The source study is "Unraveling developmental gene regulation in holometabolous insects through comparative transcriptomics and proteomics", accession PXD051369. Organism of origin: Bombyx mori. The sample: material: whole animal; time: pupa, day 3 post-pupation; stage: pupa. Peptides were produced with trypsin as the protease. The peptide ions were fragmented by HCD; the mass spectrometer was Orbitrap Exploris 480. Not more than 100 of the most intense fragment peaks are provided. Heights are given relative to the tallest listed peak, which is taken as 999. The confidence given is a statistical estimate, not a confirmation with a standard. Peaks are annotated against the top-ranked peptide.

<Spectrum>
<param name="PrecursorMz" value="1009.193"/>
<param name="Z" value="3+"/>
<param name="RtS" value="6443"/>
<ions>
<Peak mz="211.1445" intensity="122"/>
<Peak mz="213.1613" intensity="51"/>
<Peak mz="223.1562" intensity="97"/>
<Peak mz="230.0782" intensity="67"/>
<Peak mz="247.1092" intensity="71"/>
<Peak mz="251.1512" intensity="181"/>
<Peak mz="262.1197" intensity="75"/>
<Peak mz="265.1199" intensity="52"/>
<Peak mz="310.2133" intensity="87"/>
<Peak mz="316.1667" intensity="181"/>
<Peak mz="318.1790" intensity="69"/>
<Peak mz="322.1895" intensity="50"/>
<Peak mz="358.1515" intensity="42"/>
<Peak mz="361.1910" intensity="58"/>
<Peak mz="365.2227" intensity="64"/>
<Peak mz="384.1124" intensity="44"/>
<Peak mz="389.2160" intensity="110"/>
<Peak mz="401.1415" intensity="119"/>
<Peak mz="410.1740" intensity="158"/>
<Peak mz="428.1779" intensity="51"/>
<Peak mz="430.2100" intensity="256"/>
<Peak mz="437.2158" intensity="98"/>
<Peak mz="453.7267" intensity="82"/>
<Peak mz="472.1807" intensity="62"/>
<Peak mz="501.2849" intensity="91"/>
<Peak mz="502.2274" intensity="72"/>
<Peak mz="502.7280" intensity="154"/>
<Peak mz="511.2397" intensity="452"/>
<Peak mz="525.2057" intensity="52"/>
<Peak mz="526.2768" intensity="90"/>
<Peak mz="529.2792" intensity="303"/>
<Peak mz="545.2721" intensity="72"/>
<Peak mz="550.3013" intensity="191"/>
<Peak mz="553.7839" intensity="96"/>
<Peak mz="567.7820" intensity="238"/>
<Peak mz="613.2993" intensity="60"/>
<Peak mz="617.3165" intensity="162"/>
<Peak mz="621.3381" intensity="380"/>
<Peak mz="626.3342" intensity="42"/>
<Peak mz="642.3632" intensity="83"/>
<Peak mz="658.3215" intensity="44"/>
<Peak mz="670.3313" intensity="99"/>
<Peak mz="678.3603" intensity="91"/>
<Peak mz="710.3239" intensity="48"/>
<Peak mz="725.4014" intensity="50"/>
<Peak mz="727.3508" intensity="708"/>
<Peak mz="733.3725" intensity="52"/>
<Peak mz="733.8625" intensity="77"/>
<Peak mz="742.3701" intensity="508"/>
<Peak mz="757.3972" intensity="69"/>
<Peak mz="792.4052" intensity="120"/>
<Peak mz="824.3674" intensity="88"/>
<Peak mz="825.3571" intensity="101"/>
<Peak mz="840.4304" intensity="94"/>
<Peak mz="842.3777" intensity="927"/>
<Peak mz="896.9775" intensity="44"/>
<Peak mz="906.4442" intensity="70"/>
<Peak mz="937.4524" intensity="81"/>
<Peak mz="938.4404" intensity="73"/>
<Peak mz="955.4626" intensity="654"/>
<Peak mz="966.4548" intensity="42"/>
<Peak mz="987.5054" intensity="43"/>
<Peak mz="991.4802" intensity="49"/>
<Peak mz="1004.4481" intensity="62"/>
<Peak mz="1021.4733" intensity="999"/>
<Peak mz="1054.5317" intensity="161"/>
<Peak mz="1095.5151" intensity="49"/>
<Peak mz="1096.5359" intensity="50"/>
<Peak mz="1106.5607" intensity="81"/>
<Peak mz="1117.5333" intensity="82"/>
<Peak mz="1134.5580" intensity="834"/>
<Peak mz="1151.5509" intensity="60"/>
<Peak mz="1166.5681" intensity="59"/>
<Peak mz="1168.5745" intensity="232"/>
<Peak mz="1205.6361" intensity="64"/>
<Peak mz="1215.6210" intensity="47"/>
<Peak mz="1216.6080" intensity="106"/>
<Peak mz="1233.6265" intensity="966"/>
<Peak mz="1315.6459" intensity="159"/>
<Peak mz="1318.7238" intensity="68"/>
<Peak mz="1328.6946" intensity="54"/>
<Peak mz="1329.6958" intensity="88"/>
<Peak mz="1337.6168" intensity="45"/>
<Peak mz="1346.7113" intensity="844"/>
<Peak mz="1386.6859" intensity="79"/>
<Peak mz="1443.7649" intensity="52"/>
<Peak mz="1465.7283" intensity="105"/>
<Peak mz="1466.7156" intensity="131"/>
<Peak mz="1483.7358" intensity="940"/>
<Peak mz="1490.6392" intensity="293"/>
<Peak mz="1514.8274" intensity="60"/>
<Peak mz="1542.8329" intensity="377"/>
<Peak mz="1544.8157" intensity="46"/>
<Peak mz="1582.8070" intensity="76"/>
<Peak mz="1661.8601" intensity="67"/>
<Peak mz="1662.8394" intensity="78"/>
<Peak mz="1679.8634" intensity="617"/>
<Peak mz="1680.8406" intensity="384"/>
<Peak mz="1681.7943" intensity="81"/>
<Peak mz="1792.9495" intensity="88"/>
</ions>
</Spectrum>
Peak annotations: 318.1790 = y(3), 389.2160 = y(4), 526.2768 = y(5), 670.3313 = y(7), 727.3508 = y(8), 842.3777 = y(9), 955.4626 = y(10), 1054.5317 = y(11), 1168.5745 = y(12), 1315.6459 = y(13), 658.3215 = y(13)^2, 1386.6859 = y(14), 1483.7358 = y(15), 742.3701 = y(15)^2, 1582.8070 = y(16), 1679.8634 = y(17), 840.4304 = y(17)^2, 1792.9495 = y(18), 896.9775 = y(18)^2, 251.1512 = b(2), 322.1895 = b(3), 437.2158 = b(4), 550.3013 = b(5), 621.3381 = b(6), 678.3603 = b(7), 792.4052 = b(8), 906.4442 = b(9), 453.7267 = b(9)^2, 1021.4733 = b(10), 511.2397 = b(10)^2, 1134.5580 = b(11), 567.7820 = b(11)^2, 1233.6265 = b(12), 617.3165 = b(12)^2, 1346.7113 = b(13), 1443.7649 = b(14), 1542.8329 = b(15), 710.3239 = y(8)-NH3, 824.3674 = y(9)-H2O, 825.3571 = y(9)-NH3, 937.4524 = y(10)-H2O, 938.4404 = y(10)-NH3, 1151.5509 = y(12)-NH3, 1465.7283 = y(15)-H2O, 1466.7156 = y(15)-NH3, 733.3725 = y(15)-H2O^2, 733.8625 = y(15)-NH3^2, 1661.8601 = y(17)-H2O, 1662.8394 = y(17)-NH3, 1004.4481 = b(10)-NH3, 502.7280 = b(10)-NH3^2, 1117.5333 = b(11)-NH3, 1215.6210 = b(12)-H2O, 1216.6080 = b(12)-NH3, 1328.6946 = b(13)-H2O, 1329.6958 = b(13)-NH3, 223.1562 = a(2), 1106.5607 = a(11), 1205.6361 = a(12), 1318.7238 = a(13), 211.1445 = int LP, 213.1613 = int IV, 230.0782 = int ND, 262.1197 = int FN, 310.2133 = int VLP, 316.1667 = int PAF, 361.1910 = int FNV, 365.2227 = int PVPA, 401.1415 = int GNND, 430.2100 = int PAFN, 529.2792 = int PAFNV, 626.3342 = int PVPAFN, 642.3632 = int PAFNVI
Interpretation: HLADLAGNNDIVLPVPAFNVIN[Deamidated]GGSHAGNK (confidence 99%)
Molecular formula: C133H209N39O42
Theoretical neutral mass: 3024.5417 Da
Explained intensity: 87%
Cleavages seen: 25 of 29
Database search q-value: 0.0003
Observed mass: 3024.557 Da
Order taken from the database: H1-L2, G24-S25, G28-K30